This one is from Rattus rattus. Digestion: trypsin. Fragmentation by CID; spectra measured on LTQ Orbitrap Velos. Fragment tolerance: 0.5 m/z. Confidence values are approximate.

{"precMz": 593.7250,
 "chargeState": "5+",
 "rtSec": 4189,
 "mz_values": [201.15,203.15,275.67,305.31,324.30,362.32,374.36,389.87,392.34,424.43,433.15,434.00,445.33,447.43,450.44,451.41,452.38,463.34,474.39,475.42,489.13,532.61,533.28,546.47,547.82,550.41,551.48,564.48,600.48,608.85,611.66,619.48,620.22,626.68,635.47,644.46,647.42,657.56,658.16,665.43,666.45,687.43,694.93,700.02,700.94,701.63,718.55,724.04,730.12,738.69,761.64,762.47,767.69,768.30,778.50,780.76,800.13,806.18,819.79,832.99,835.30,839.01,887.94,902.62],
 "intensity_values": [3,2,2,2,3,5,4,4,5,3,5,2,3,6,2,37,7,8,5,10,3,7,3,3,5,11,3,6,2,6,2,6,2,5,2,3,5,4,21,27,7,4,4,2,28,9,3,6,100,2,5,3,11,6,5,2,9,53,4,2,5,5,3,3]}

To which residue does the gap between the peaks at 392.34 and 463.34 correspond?
The residue matching the gap of 71.00 is alanine (A), residue mass 71.04.

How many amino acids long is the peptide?
Residues: 18.

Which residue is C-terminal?
K = lysine.

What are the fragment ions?
y1+ +K(+304.21) (451.41), y11+++ (658.16), y12+++ +E (700.94), y13+++ +S (730.12), b1+ +(+304.21)-S (392.34), b2+ +A (463.34), b5+ +SDL (778.50), b2-H2O+ (445.33), y2+ or b3+ (550.41), b4+ or y3+ (665.43), y14+++ or b15+++ (767.69), y15+++ or b16+++ (806.18), y1+ iso1 (452.38)

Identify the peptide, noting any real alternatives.
(+304.21)-SASDLSEDLFK(+304.21)VHDFDVK(+304.21) [confident, 99%]

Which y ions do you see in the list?
y1, y11, y12 and y13.